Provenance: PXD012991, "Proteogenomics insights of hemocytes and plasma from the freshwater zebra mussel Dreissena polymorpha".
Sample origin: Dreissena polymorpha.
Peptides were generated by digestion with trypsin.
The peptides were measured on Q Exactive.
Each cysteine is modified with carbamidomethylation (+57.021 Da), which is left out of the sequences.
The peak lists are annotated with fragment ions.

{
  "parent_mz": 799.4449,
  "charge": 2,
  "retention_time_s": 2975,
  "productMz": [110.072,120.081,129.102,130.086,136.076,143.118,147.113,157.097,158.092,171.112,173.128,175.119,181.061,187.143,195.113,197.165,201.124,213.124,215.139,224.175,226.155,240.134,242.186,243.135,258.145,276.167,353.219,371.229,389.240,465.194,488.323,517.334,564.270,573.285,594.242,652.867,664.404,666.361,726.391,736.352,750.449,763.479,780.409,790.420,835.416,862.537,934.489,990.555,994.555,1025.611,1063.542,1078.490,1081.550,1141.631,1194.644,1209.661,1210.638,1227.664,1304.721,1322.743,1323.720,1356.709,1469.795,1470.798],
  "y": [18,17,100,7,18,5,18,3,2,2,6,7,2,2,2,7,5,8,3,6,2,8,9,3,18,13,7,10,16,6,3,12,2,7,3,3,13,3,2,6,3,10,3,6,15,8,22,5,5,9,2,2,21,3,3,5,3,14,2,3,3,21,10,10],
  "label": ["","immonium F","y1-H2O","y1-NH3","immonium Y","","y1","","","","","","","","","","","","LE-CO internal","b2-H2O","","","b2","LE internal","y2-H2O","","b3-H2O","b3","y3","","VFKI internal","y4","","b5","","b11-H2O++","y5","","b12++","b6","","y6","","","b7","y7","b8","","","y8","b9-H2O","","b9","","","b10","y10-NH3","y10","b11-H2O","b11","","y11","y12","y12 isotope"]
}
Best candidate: KLESDYVVFKIEK
Match confidence: 99%
Mods: none
Formula: C75H120N16O22
Precursor mass error: -0.7 ppm
Matched intensity: 75%
Bonds covered: 11 of 12
Species: Dreissena polymorpha
Neutral mass: 1596.875 Da
Order taken from the database: S4-D5